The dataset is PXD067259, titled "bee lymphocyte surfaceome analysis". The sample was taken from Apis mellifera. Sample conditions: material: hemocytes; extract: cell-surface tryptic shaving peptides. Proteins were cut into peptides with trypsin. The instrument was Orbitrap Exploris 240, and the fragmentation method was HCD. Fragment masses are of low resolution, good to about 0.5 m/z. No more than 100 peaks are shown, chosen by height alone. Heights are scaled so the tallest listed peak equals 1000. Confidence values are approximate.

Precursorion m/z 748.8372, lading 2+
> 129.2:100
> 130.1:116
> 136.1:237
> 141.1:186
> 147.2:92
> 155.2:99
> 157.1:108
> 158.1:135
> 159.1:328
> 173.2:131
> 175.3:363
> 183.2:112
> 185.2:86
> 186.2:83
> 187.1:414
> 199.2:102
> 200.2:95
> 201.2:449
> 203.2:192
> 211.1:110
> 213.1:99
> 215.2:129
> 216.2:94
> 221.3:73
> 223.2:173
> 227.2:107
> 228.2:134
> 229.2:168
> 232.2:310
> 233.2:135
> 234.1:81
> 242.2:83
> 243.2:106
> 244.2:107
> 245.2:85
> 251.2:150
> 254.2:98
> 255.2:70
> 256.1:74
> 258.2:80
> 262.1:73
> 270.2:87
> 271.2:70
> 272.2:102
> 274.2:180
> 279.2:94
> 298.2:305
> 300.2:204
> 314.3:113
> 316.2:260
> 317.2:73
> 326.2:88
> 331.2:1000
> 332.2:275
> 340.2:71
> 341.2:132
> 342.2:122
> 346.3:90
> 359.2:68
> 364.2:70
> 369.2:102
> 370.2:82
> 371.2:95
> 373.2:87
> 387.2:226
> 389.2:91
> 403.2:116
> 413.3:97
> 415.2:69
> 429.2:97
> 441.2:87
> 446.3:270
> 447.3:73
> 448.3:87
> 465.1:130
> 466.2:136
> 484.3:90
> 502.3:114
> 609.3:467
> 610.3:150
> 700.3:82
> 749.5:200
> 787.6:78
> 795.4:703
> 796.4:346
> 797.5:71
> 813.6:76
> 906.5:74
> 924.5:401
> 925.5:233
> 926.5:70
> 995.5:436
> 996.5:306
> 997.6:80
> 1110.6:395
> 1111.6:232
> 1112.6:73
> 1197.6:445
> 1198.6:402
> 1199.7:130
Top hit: ADLSDAEWYDVGR, high
Mass error: +1.3 ppm; Bond coverage: 11 of 12; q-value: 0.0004; Protein: Hexamerin 70c (Hex70c, A0A8U1C2Y4); Position in protein: 49-61; Species: Apis mellifera; Measured neutral mass: 1495.660 Da; Order not fixed by the main ion series: A1-D2
Matched peaks: imm Y at 136.1, y1-H2O at 157.1, y1-NH3 at 158.1, y1 at 175.3, b2 at 187.1, y2 at 232.2, a3 at 272.2, b3 at 300.2, y3-NH3 at 314.3, y3 at 331.2, a4 at 359.2, b4-H2O at 369.2, b4 at 387.2, y4 at 446.3, y4 isotope at 447.3, b5-H2O at 484.3, b5 at 502.3, y5 at 609.3, y5 isotope at 610.3, y6 at 795.4, y6 isotope at 796.4, y7-H2O at 906.5, y7 at 924.5, y7 isotope at 925.5, y8 at 995.5, y8 isotope at 996.5, y9 at 1110.6, y9 isotope at 1111.6, y10 at 1197.6, y10 isotope at 1198.6